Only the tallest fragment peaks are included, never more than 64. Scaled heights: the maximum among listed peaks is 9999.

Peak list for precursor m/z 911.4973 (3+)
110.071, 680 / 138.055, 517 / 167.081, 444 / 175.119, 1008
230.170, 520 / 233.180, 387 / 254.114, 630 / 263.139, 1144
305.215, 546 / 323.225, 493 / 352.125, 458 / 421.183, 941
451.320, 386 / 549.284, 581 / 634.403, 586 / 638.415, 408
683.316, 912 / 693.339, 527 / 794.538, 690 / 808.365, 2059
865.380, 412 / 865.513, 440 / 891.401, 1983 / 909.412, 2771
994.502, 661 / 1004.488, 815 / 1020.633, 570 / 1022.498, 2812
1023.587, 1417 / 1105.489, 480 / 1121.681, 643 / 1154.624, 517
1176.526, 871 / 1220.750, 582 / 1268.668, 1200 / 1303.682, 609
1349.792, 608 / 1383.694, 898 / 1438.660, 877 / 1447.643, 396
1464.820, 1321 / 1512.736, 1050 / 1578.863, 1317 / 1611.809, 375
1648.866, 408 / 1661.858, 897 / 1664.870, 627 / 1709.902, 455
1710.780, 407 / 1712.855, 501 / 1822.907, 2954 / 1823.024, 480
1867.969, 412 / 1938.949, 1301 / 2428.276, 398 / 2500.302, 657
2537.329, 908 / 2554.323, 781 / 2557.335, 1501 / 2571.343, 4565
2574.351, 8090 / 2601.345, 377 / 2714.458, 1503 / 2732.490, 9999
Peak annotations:
175.119 y1 +R
865.513 y7
1023.587 y9 +GT
1154.624 y10 +M
1268.668 y11 +N
1383.694 y12 +D
1512.736 y13 +E
1611.809 y14 +V
1712.855 y15 +T
1938.949 y17 +PE
794.538 b2 +[+304.2071]-GK[+304.2071]
1020.633 b4 +PE
1121.681 b5 +T
1220.750 b6 +V
1349.792 b7 +E
1464.820 b8 +D
1578.863 b9 +N
1709.902 b10 +M
1867.969 b12 +GT
2428.276 b17-NH3
2732.490 prec
305.215 intact tag
Putative peptide: [+304.2071]-GK[+304.2071]PETVEDNMGTYSTLLIR - secure
Formula: C107[13C]14H200N26[15N]4O38S; Theoretical neutral mass: 2731.4712 Da; Error: -0.4 ppm; Share of listed intensity explained: 35%; Cleavages seen: 10 of 18; Neutral mass: 2731.470 Da

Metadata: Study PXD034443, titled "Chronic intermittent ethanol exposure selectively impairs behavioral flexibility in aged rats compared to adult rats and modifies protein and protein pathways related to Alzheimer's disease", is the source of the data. organism=Rattus norvegicus. Sample details: material: hippocampus; time: aged (70 weeks old at start); tmt mix: ethanol gavage and water gavage rats; fraction: 4. The protease here was trypsin. The data come from Q Exactive HF.